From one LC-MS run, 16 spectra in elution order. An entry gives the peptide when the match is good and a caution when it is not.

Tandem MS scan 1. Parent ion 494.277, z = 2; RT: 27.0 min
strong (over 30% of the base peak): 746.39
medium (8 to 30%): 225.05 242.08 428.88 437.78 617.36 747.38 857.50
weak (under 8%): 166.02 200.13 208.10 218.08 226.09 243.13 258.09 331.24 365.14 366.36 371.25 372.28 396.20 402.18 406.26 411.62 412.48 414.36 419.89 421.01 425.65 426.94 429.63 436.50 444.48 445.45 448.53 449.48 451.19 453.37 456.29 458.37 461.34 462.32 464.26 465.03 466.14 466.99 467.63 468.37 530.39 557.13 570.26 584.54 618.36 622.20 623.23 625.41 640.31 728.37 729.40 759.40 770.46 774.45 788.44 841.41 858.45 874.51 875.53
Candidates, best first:
* IQESQALAK, 99%
Calculated monoisotopic mass: 986.5397 Da
Assignments: 218.08 [y2]; 225.05 [b2-NH3]; 242.08 [b2]; 331.24 [y3]; 371.25 [b3]; 372.28 [b3 isotope]; 402.18 [y4]; 428.88 [y8-H2O 2+]; 437.78 [y8 2+]; 458.37 [b4]; 530.39 [y5]; 617.36 [y6]; 618.36 [y6 isotope]; 640.31 [b6-NH3]; 728.37 [y7-H2O]; 746.39 [y7]; 747.38 [y7 isotope]; 770.46 [b7]; 841.41 [b8]; 857.50 [y8-NH3]; 858.45 [y8-NH3 isotope]; 874.51 [y8]; 875.53 [y8 isotope]

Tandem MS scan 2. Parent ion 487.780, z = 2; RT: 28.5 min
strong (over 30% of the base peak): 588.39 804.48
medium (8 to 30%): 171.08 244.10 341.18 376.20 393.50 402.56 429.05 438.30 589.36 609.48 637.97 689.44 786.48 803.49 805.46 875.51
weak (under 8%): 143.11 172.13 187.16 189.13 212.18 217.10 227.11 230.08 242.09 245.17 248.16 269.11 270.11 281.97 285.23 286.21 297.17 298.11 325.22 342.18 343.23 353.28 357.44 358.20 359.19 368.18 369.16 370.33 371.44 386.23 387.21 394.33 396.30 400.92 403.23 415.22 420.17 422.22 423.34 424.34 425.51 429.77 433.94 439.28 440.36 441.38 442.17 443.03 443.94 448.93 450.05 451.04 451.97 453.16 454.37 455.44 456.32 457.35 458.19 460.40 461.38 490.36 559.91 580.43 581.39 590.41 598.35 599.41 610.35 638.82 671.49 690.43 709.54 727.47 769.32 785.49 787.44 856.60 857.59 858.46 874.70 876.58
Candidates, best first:
* VAN(deam)TVIQTK, 85%
Calculated monoisotopic mass: 973.5444 Da
Assignments: 143.11 [a2]; 171.08 [b2]; 248.16 [y2]; 358.20 [y3-H2O]; 369.16 [b4-H2O]; 376.20 [y3]; 387.21 [b4]; 438.30 [y8 2+]; 581.39 [b6-H2O]; 588.39 [y5]; 589.36 [y5 isotope]; 599.41 [b6]; 689.44 [y6]; 690.43 [y6 isotope]; 786.48 [y7-H2O]; 804.48 [y7]; 805.46 [y7 isotope]; 857.59 [y8-H2O]; 875.51 [y8]; 876.58 [y8 isotope]

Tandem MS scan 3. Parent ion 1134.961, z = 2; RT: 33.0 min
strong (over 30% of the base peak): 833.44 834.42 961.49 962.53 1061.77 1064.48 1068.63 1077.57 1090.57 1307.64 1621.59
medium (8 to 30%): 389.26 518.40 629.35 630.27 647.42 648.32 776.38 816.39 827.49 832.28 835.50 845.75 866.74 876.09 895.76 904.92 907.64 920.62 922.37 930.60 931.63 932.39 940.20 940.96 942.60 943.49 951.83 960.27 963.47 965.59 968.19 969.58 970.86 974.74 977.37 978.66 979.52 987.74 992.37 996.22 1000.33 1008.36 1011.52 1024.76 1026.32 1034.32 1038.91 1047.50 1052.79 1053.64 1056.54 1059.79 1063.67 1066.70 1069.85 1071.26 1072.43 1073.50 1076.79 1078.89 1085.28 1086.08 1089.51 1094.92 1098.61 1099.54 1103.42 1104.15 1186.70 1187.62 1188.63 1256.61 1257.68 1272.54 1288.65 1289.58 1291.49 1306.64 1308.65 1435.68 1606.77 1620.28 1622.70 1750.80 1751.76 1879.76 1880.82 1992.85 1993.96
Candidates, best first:
* CSQSENPSECQDKGEEELEK, 99%
Calculated monoisotopic mass: 2267.9158 Da
Assignments: 389.26 [y3 or b4-NH3]; 518.40 [y4]; 629.35 [y5-H2O]; 647.42 [y5]; 776.38 [y6]; 816.39 [b8-NH3]; 833.44 [y7 or b8]; 961.49 [y8]; 1047.50 [b10-H2O]; 1291.49 [b12-NH3]; 1307.64 [y11]; 1308.65 [y11 isotope]

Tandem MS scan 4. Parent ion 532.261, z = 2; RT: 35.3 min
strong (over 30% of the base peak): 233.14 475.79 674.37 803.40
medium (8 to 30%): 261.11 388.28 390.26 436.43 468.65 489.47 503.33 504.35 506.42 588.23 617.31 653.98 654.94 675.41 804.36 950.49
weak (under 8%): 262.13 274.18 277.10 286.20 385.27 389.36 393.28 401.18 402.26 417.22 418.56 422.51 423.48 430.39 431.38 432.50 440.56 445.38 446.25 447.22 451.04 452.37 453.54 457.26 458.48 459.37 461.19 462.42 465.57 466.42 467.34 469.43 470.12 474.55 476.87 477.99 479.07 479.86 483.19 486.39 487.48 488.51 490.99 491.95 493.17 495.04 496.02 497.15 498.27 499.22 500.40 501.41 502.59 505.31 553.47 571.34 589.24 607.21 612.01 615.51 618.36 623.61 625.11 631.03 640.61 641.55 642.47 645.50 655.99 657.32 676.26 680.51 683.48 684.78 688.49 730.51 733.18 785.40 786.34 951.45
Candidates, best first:
* IFEGNN(deam)NVR, 90%
* IFEGN(deam)NNVR, 5%
The doubt is over which residue is modified.
Calculated monoisotopic mass: 1062.5094 Da
Assignments, taking the likeliest candidate: 233.14 [a2]; 261.11 [b2]; 274.18 [y2]; 388.28 [y3]; 389.36 [y3 isotope]; 390.26 [b3]; 447.22 [b4]; 475.79 [y8 2+]; 503.33 [y4]; 617.31 [y5]; 618.36 [y5 isotope]; 657.32 [y6-NH3]; 674.37 [y6]; 675.41 [y6 isotope]; 785.40 [y7-H2O]; 803.40 [y7]; 804.36 [y7 isotope]; 950.49 [y8]; 951.45 [y8 isotope]

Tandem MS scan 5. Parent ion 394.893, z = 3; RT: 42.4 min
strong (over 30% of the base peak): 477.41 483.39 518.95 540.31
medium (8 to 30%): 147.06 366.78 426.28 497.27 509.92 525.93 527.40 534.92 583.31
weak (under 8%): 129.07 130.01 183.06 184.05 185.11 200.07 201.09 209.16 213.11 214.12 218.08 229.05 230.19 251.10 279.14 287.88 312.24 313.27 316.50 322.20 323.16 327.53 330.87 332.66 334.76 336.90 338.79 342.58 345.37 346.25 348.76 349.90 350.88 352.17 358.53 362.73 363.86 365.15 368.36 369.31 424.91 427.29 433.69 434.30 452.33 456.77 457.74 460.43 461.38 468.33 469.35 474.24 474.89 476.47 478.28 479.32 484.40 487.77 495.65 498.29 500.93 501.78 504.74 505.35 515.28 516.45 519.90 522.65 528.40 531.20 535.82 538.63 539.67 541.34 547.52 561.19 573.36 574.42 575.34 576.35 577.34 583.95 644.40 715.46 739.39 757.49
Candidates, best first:
* AHIAFKPTVAQ, 99%
Calculated monoisotopic mass: 1181.6557 Da
Assignments: 129.07 [y1-H2O]; 130.01 [y1-NH3]; 147.06 [y1]; 201.09 [y2-NH3]; 209.16 [b2]; 218.08 [y2]; 334.76 [b6 2+]; 483.39 [b9 2+]; 497.27 [y5-H2O]; 509.92 [b10-H2O 2+]; 515.28 [y5]; 516.45 [y5 isotope]; 518.95 [b10 2+]; 540.31 [b5]; 541.34 [b5 isotope]

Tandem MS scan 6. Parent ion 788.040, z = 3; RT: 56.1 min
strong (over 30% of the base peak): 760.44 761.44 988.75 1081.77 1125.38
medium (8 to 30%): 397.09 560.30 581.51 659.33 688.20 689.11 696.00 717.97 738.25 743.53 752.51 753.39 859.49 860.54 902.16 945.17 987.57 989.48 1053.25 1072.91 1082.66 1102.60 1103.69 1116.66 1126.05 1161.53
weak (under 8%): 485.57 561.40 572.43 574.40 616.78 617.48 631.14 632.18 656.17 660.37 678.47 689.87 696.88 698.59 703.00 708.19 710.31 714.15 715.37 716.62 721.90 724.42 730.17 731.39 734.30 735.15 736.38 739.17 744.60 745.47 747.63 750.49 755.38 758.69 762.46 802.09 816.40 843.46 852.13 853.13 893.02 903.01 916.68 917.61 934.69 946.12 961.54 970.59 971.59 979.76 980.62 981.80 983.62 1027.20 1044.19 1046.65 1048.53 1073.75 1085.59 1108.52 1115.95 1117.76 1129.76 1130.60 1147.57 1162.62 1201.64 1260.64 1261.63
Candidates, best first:
* ISGESGERTEDVDQVTVYSYK, 99%
Calculated monoisotopic mass: 2361.0972 Da
Assignments: 560.30 [y4]; 561.40 [y4 isotope]; 581.51 [b11 2+]; 659.33 [y5]; 688.20 [b13 2+]; 752.51 [b14 2+]; 760.44 [y6]; 761.44 [y6 isotope]; 816.40 [b8]; 859.49 [y7]; 860.54 [y7 isotope]; 902.16 [b17 2+]; 945.17 [y16 2+]; 987.57 [y8]; 988.75 [y17 2+]; 1053.25 [y18 2+]; 1081.77 [y19 2+]; 1085.59 [y9-NH3]; 1102.60 [y9]; 1103.69 [y9 isotope]; 1108.52 [b20 2+]; 1125.38 [y20 2+]; 1161.53 [b11]; 1162.62 [b11 isotope]; 1201.64 [y10]; 1260.64 [b12]; 1261.63 [b12 isotope]

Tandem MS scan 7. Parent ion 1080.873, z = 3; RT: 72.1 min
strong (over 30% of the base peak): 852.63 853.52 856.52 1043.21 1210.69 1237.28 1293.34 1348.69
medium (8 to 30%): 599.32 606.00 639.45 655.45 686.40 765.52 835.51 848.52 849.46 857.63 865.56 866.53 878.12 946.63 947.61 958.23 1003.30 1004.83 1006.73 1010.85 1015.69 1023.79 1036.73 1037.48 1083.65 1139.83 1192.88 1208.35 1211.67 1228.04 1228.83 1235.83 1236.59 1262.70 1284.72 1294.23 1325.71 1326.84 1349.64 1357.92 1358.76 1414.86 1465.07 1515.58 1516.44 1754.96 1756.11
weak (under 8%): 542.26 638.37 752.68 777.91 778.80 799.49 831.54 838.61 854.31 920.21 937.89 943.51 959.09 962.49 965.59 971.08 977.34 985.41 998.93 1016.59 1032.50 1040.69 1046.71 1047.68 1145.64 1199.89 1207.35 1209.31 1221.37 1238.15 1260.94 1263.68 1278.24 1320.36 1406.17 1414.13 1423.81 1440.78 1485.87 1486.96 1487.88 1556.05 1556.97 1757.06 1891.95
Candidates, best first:
* LPTTLELGHC(cam)IIHAENDDKPEGLSPNVNR selected as M+1, 55%
* LPTTLELGHC(cam)IIHAEN(deam)DDKPEGLSPNVNR, 15%
A deamidated peptide is hard to tell from a heavier isotope of the unmodified one.
Assignments, taking the likeliest candidate: 599.32 [y5]; 606.00 [y11 2+]; 655.45 [b6]; 686.40 [y6]; 777.91 [y14 2+]; 799.49 [y7]; 856.52 [y8]; 857.63 [y8 isotope]; 878.12 [y16 2+]; 946.63 [y17 2+]; 958.23 [b17 2+]; 962.49 [b9]; 985.41 [y9]; 1003.30 [y18 2+]; 1006.73 [b18-H2O 2+]; 1010.85 [y27 3+]; 1015.69 [b18 2+]; 1043.21 [y28 3+]; 1139.83 [y20 2+]; 1192.88 [b21 2+]; 1208.35 [y21 2+]; 1210.69 [y11]; 1211.67 [y11 isotope]; 1221.37 [b22 2+]; 1235.83 [b11]; 1236.59 [y22 2+]; 1293.34 [y23 2+]; 1325.71 [y12]; 1326.84 [y12 isotope]; 1348.69 [b12]; 1349.64 [b12 isotope]; 1357.92 [y24 2+]; 1414.13 [y25 2+]; 1423.81 [y13-NH3]; 1440.78 [y13]; 1465.07 [y26 2+]; 1485.87 [b13]; 1486.96 [b13 isotope]; 1515.58 [y27 2+]; 1754.96 [y16]; 1756.11 [y16 isotope]; 1891.95 [y17]

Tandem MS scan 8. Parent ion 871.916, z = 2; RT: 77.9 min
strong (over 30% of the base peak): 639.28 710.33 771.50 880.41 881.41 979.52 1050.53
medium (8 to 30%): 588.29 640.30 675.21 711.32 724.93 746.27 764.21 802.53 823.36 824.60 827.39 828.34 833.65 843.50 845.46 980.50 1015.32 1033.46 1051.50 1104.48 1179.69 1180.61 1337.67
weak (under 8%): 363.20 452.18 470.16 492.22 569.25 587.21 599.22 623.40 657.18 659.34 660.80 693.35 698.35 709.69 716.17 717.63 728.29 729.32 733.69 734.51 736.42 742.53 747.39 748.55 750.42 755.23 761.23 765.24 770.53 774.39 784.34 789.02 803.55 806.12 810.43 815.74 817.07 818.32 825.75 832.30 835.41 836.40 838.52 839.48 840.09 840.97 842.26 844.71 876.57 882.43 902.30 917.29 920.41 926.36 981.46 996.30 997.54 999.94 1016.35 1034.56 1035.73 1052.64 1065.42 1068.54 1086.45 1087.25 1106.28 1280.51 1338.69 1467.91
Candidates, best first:
* FEEGTEAVGLAFESTR, 99%
Calculated monoisotopic mass: 1741.8159 Da
Assignments: 363.20 [y3]; 492.22 [y4]; 639.28 [y5]; 640.30 [y5 isotope]; 675.21 [b6-H2O]; 710.33 [y6]; 711.32 [y6 isotope]; 724.93 [y14-H2O 2+]; 746.27 [b7-H2O]; 747.39 [b7-H2O isotope]; 764.21 [b7]; 765.24 [b7 isotope]; 823.36 [y7]; 845.46 [b8-H2O]; 880.41 [y8]; 881.41 [y8 isotope]; 902.30 [b9-H2O]; 920.41 [b9]; 979.52 [y9]; 980.50 [y9 isotope]; 1033.46 [b10]; 1034.56 [b10 isotope]; 1050.53 [y10]; 1051.50 [y10 isotope]; 1086.45 [b11-H2O]; 1087.25 [b11-H2O isotope]; 1104.48 [b11]; 1179.69 [y11]; 1180.61 [y11 isotope]; 1337.67 [y13]; 1338.69 [y13 isotope]

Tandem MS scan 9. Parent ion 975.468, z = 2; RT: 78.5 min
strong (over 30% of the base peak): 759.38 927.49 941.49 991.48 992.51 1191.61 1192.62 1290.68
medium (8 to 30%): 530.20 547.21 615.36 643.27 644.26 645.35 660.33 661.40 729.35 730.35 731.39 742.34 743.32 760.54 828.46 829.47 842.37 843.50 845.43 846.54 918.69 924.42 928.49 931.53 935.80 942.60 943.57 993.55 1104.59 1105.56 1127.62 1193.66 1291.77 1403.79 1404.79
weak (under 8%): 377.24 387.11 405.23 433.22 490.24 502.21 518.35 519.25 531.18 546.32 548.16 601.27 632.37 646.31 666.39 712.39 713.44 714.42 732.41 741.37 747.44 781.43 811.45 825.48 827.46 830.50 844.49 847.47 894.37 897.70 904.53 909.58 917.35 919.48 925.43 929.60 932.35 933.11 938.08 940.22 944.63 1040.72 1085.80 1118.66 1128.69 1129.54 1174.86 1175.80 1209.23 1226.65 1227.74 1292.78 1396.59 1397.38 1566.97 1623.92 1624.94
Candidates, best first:
* NPN(deam)GYLVSIPM(ox)QELDDK, 95%
Calculated monoisotopic mass: 1948.9088 Da
Assignments: 377.24 [y3]; 490.24 [y4]; 530.20 [b5-NH3]; 531.18 [b5-NH3 isotope]; 547.21 [b5]; 548.16 [b5 isotope]; 601.27 [y5-H2O]; 632.37 [a6]; 643.27 [b6-NH3]; 644.26 [b6-NH3 isotope]; 660.33 [b6]; 661.40 [b6 isotope]; 729.35 [y6-H2O]; 741.37 [b7-H2O]; 742.34 [b7-NH3]; 743.32 [b7-NH3 isotope]; 747.44 [y6]; 759.38 [b7]; 760.54 [b7 isotope]; 828.46 [b8-H2O]; 846.54 [b8]; 847.47 [b8 isotope]; 894.37 [y7]; 918.69 [y16 2+]; 931.53 [a9]; 941.49 [b9-H2O]; 942.60 [b9-H2O isotope]; 991.48 [y8]; 992.51 [y8 isotope]; 1104.59 [y9]; 1105.56 [y9 isotope]; 1191.61 [y10]; 1192.62 [y10 isotope]; 1290.68 [y11]; 1291.77 [y11 isotope]; 1403.79 [y12]; 1404.79 [y12 isotope]; 1623.92 [y14]; 1624.94 [y14 isotope]

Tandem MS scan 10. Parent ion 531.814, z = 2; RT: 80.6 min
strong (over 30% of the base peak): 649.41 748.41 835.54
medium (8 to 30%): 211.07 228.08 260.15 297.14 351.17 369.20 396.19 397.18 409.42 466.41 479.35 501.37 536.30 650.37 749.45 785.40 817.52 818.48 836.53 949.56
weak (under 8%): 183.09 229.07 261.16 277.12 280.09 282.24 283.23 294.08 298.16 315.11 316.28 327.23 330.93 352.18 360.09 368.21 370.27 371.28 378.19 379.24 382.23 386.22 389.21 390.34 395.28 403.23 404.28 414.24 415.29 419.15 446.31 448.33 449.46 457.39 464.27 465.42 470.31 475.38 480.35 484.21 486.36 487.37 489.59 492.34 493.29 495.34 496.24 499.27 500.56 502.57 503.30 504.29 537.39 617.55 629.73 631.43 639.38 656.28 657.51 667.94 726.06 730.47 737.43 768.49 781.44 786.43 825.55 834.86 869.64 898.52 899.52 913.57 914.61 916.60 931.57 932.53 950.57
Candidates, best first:
* LNSVLFELK, 99%
Calculated monoisotopic mass: 1061.6121 Da
Assignments: 211.07 [b2-NH3]; 228.08 [b2]; 260.15 [y2]; 297.14 [b3-H2O]; 315.11 [b3]; 389.21 [y3]; 396.19 [b4-H2O]; 409.42 [y7-H2O 2+]; 414.24 [b4]; 466.41 [y8-H2O 2+]; 536.30 [y4]; 537.39 [y4 isotope]; 649.41 [y5]; 650.37 [y5 isotope]; 730.47 [y6-H2O]; 748.41 [y6]; 749.45 [y6 isotope]; 785.40 [b7-H2O]; 817.52 [y7-H2O]; 835.54 [y7]; 836.53 [y7 isotope]; 898.52 [b8-H2O]; 949.56 [y8]; 950.57 [y8 isotope]

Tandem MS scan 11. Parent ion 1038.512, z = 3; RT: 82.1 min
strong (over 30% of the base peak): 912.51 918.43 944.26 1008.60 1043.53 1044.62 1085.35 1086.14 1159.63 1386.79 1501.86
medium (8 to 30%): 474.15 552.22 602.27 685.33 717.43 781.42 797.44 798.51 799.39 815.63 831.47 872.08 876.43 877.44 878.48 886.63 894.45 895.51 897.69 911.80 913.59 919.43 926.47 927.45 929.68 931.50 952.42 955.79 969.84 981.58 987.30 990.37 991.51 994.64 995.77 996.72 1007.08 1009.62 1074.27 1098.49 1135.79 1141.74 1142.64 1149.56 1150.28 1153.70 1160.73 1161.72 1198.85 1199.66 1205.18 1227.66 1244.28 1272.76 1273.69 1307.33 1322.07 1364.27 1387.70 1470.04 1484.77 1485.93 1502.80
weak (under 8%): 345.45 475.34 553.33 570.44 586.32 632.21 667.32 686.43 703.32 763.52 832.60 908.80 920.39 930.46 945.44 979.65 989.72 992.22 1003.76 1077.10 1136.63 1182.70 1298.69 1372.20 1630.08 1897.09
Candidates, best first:
* ISWNSEVQVPSGSLQNN(deam)IQLSNDQEVAR, 60%
* ISWNSEVQVPSGSLQN(deam)NIQLSNDQEVAR, 30%
* ISWNSEVQVPSGSLQNNIQ(deam)LSNDQEVAR, 5%
The doubt is over which residue is modified.
Assignments, taking the likeliest candidate: 345.45 [y3]; 474.15 [y4]; 602.27 [y5]; 717.43 [y6 or b6]; 815.63 [y14 2+]; 831.47 [y7]; 832.60 [y7 isotope]; 872.08 [y15 2+]; 912.51 [b17-H2O 2+]; 918.43 [y8]; 919.43 [y8 isotope]; 926.47 [b8-H2O]; 927.45 [b8-NH3]; 944.26 [y17 2+ or b8]; 987.30 [y18 2+]; 1043.53 [b9]; 1044.62 [b9 isotope]; 1085.35 [y20 2+]; 1098.49 [b20 2+]; 1149.56 [y21 2+]; 1159.63 [y10]; 1160.73 [y10 isotope]; 1227.66 [b11]; 1272.76 [y11]; 1307.33 [y24 2+]; 1364.27 [y25 2+]; 1484.77 [b14]; 1501.86 [y13]; 1502.80 [y13 isotope]

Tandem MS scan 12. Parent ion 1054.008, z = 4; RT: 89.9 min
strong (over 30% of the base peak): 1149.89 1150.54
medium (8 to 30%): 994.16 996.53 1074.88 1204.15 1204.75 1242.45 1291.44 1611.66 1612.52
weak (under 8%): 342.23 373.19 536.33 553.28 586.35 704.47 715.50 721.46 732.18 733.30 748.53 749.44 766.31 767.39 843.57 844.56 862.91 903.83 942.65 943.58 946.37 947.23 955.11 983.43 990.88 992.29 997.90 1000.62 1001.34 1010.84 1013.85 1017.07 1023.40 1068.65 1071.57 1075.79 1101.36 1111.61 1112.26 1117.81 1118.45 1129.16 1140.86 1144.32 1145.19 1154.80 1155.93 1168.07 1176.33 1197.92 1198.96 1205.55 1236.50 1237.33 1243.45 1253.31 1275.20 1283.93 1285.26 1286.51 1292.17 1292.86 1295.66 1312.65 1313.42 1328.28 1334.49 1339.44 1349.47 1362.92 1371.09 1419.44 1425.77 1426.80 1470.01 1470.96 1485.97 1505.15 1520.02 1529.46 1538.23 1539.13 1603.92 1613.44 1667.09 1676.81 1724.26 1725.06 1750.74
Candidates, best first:
* NVQFNYPQPSVTDVTQN(deam)SFHNYFGGSEIVVAGKVDPEK, 55%
* NVQFNYPQPSVTDVTQ(deam)NSFHNYFGGSEIVVAGKVDPEK, 15%
* NVQFNYPQPSVTDVTQNSFHN(deam)YFGGSEIVVAGKVDPEK, 15%
* NVQFNYPQ(deam)PSVTDVTQNSFHNYFGGSEIVVAGKVDPEK, 5%
The doubt is over which residue is modified.
Assignments, taking the likeliest candidate: 373.19 [y3]; 749.44 [b6-NH3]; 766.31 [b6]; 767.39 [b6 isotope]; 843.57 [y8]; 844.56 [y8 isotope]; 1074.88 [y30 3+]; 1117.81 [y31 3+]; 1149.89 [y32 3+]; 1204.75 [y33 3+]; 1242.45 [y34 3+]; 1291.44 [b22 2+ or y35 3+]; 1611.66 [y30 2+]; 1676.81 [b30-H2O 2+]

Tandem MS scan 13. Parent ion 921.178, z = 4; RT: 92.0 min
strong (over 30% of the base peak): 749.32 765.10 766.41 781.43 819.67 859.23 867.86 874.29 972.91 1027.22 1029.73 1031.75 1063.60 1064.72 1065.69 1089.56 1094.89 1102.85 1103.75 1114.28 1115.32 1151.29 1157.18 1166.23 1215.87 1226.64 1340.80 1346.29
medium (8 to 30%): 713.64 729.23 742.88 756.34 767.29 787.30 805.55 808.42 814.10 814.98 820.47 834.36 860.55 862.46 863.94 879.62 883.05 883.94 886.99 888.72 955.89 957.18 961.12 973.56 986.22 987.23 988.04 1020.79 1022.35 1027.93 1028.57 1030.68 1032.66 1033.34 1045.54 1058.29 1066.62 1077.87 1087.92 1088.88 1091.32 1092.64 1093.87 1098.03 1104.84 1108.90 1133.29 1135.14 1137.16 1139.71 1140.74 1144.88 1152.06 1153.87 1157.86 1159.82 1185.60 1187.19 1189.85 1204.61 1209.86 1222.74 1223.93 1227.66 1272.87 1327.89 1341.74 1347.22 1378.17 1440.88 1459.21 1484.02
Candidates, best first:
* NVQFNYPQPSVTDVTQNSFHNYFGGSEIVVAGK with a calcium ion in place of two protons (+37.947 Da); the site is not settled, 90%
Assignments: 766.41 [b6]; 767.29 [b6 isotope]; 972.91 [y27 3+]; 986.22 [b17 2+]; 1029.73 [b18 2+]; 1063.60 [y11]; 1064.72 [y11 isotope]; 1077.87 [y20 2+]; 1102.85 [b19 2+]; 1114.28 [y30 3+]; 1157.18 [y31 3+]; 1204.61 [y22 2+]; 1226.64 [y12]; 1227.66 [y12 isotope]; 1340.80 [y13]; 1341.74 [y13 isotope]; 1346.29 [y25 2+]; 1440.88 [b25 2+]

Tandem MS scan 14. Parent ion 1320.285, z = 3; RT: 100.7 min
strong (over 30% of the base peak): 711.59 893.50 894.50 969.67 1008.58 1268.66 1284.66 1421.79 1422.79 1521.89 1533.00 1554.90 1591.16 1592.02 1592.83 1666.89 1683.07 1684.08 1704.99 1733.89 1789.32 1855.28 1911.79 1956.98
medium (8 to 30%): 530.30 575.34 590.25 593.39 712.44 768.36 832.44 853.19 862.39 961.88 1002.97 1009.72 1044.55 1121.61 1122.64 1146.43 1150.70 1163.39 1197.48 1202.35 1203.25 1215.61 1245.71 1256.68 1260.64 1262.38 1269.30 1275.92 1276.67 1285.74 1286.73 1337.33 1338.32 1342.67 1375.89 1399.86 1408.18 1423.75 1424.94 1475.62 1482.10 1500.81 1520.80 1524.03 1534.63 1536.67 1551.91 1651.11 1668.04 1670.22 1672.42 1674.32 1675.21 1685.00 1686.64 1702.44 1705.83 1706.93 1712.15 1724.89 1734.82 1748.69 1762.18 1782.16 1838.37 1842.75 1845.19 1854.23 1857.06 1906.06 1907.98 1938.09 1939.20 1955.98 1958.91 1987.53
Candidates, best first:
* HLIQTPSGC(cam)GEQ(deam)NMIGMTPTVIAVHYLDSTDQWEK selected as M+1, 80%
* HLIQTPSGC(cam)GEQNMIGMTPTVIAVHYLDSTDQ(deam)WEK selected as M+1, 10%
Assignments, taking the likeliest candidate: 593.39 [b5]; 711.59 [y11 2+]; 853.19 [y14 2+]; 893.50 [y7]; 894.50 [y7 isotope]; 1008.58 [y8]; 1009.72 [y8 isotope]; 1121.61 [y9]; 1122.64 [y9 isotope]; 1146.43 [y20 2+]; 1269.30 [b24 2+]; 1284.66 [y10]; 1285.74 [y10 isotope]; 1421.79 [y11]; 1422.79 [y11 isotope]; 1520.80 [y12]; 1554.90 [b14]; 1591.16 [y28 2+]; 1592.02 [y13]; 1592.83 [y13 isotope]; 1704.99 [y14]; 1705.83 [y14 isotope]; 1706.93 [b16-H2O]; 1724.89 [b16]; 1733.89 [y31 2+]; 1956.98 [b18]

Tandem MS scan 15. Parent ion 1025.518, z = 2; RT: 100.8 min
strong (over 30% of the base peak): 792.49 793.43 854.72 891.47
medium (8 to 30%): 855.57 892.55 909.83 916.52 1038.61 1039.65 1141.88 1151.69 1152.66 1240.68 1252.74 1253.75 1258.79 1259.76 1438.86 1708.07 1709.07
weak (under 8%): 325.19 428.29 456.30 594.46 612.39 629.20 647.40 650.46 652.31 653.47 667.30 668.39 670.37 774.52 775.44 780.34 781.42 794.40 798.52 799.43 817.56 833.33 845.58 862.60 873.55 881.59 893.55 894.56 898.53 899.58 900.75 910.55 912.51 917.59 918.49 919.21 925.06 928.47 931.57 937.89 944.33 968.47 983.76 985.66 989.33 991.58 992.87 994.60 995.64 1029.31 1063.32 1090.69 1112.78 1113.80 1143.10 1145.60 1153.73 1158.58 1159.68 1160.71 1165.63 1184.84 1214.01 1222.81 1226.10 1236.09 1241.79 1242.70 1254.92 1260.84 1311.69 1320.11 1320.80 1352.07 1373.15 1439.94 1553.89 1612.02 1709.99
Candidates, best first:
* LTQPGDWTLFVPTNDAFK, 99%
Calculated monoisotopic mass: 2049.0207 Da
Assignments: 325.19 [b3-H2O]; 612.39 [b6]; 774.52 [y7-H2O]; 775.44 [y7-NH3]; 781.42 [b7-NH3]; 792.49 [y7]; 793.43 [y7 isotope]; 798.52 [b7]; 854.72 [y15 2+]; 873.55 [y8-H2O]; 881.59 [b8-H2O]; 891.47 [y8]; 892.55 [y8 isotope]; 899.58 [b8]; 900.75 [b8 isotope]; 909.83 [y16-H2O 2+]; 994.60 [b9-H2O]; 1038.61 [y9]; 1151.69 [y10]; 1152.66 [y10 isotope]; 1159.68 [b10]; 1160.71 [b10 isotope]; 1240.68 [b11-H2O]; 1252.74 [y11]; 1253.75 [y11 isotope]; 1258.79 [b11]; 1259.76 [b11 isotope]; 1438.86 [y12]; 1708.07 [y15]; 1709.07 [y15 isotope]

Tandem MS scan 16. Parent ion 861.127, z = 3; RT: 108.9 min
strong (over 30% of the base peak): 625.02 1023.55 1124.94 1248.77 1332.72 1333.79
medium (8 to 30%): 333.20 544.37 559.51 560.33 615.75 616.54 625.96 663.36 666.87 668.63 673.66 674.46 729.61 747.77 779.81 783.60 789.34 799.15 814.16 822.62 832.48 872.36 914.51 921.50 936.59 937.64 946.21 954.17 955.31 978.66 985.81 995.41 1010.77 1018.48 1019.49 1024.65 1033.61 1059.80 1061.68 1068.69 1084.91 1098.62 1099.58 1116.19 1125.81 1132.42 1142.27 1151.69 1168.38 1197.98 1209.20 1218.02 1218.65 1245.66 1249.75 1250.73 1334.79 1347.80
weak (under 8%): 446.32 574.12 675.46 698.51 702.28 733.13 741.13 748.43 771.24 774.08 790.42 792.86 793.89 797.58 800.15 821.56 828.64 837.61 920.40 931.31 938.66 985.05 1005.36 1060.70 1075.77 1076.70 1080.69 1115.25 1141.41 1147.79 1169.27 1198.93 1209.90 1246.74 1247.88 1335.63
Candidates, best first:
* SVLLMKPEAEFSPQSVYN(deam)LLSVK selected as M+1, 85%
Calculated monoisotopic mass: 2579.3557 Da
Assignments: 333.20 [y3]; 446.32 [y4]; 544.37 [b5]; 559.51 [y5]; 625.02 [y11 2+]; 666.87 [b12 2+]; 668.63 [y12 2+]; 674.46 [y6]; 675.46 [y6 isotope]; 797.58 [y14-H2O 2+]; 837.61 [y7]; 936.59 [y8]; 937.64 [y8 isotope]; 954.17 [b17 2+]; 955.31 [y17 2+]; 1023.55 [y9]; 1024.65 [y9 isotope]; 1080.69 [b10-H2O]; 1084.91 [y19 2+]; 1098.62 [b10]; 1099.58 [b10 isotope]; 1124.94 [b20 2+]; 1151.69 [y10]; 1168.38 [b21 2+]; 1197.98 [y21 2+]; 1218.02 [b22 2+]; 1245.66 [b11]; 1246.74 [b11 isotope]; 1248.77 [y11]; 1249.75 [y11 isotope]; 1332.72 [b12]; 1333.79 [b12 isotope]

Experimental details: Protease used: trypsin. Data were collected with CID fragmentation on LTQ Orbitrap Velos. Fragment masses are of low resolution, good to about 0.5 m/z.